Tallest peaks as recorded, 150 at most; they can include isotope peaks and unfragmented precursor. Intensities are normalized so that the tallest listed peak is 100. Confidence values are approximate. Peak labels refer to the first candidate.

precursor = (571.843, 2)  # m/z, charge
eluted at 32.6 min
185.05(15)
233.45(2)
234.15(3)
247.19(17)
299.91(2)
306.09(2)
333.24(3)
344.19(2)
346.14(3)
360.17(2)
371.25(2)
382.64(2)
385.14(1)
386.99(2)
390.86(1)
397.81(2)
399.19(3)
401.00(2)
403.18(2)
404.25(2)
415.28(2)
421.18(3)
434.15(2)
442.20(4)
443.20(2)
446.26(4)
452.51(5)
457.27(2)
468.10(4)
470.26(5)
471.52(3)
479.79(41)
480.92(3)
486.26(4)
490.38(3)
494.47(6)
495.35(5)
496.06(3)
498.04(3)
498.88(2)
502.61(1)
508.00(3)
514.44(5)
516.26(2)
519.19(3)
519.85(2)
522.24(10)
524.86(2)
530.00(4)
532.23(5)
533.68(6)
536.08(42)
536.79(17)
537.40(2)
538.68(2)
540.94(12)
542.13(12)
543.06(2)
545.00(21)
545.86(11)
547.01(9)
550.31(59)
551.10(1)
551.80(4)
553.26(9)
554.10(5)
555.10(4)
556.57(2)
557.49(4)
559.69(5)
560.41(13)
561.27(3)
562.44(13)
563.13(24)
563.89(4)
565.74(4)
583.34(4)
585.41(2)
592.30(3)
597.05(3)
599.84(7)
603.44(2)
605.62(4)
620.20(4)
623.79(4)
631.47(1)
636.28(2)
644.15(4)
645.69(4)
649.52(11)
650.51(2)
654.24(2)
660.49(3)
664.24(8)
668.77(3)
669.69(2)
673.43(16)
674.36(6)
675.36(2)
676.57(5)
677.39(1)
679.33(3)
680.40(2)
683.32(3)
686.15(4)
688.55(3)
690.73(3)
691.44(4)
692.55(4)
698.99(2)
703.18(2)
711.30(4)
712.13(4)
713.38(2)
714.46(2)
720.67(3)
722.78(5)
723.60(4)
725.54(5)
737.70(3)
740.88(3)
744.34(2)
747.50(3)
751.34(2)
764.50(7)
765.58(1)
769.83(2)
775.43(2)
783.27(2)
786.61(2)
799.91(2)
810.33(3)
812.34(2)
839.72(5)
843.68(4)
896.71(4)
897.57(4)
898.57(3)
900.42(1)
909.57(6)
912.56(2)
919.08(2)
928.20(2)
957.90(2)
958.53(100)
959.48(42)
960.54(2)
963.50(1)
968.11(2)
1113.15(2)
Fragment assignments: 185.05 [b2], 234.15 [y2], 333.24 [y3], 446.26 [y4], 470.26 [b5], 479.79 [y9++], 536.08 [y10++], 560.41 [y5], 561.27 [y5 M+1], 563.13 [precursor-H2O++], 583.34 [b6], 673.43 [y6], 674.36 [y6 M+1], 786.61 [y7], 909.57 [b9], 958.53 [y9], 959.48 [y9 M+1]
Assignment: AIN[Deamidated]GLINLVSK
Confidence in the match: 99%
Mods: deamidation on N3
Calculated mass: 1141.6707 Da
Matched intensity: 37%
Bond coverage: 8 of 10
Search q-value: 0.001
Neutral mass: 1141.671 Da
Order taken from the database: N3-G4, S10-K11

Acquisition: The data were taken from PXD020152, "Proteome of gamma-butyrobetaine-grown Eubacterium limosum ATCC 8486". Sample source (organism): Eubacterium limosum. Cleaved with trypsin. The experiment used Orbitrap Fusion as its mass spectrometer. The fragment scans are low resolution (about ±0.5 m/z).